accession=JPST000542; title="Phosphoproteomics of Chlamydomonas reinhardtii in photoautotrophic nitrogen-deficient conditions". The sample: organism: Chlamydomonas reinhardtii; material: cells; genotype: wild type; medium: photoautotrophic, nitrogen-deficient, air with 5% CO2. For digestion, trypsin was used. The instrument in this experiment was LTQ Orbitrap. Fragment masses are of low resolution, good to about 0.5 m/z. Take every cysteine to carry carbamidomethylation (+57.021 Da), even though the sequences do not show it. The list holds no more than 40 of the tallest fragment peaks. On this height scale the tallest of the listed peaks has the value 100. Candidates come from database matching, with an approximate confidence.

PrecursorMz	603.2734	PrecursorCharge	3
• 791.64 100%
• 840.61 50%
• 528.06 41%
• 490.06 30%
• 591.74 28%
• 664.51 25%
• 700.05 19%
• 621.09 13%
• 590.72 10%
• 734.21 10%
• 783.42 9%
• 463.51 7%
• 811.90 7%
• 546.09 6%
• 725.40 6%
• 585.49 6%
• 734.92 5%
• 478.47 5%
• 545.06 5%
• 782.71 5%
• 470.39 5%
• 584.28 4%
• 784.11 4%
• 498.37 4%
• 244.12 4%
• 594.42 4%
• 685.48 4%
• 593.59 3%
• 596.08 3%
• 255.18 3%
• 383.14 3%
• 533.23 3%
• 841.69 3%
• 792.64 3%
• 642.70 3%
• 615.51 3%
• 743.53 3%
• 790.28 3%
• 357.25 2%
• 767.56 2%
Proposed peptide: GAGGS(ph)ASSLDSLAHCLPK, probability 90%
Elemental formula: C71H119N22O29PS
Precursor mass error: +0.7 ppm
Matched intensity: 68%
Measured neutral mass: 1806.798 Da
Order taken from the database: G1-A2, G4-S5, S8-L12, A13-C15, P17-K18
Interpreted peaks: [(244.12, "y2"), (357.25, "y3"), (725.40, "y6"), (621.09, "y11++"), (664.51, "y12++"), (700.05, "y13++"), (811.90, "y15++"), (840.61, "y16++"), (490.06, "y14-H3PO4+++"), (791.64, "y16-H3PO4++"), (528.06, "y16-H3PO4+++"), (383.14, "b6-H3PO4"), (734.21, "b16-H3PO4++ or y14-H3PO4++")]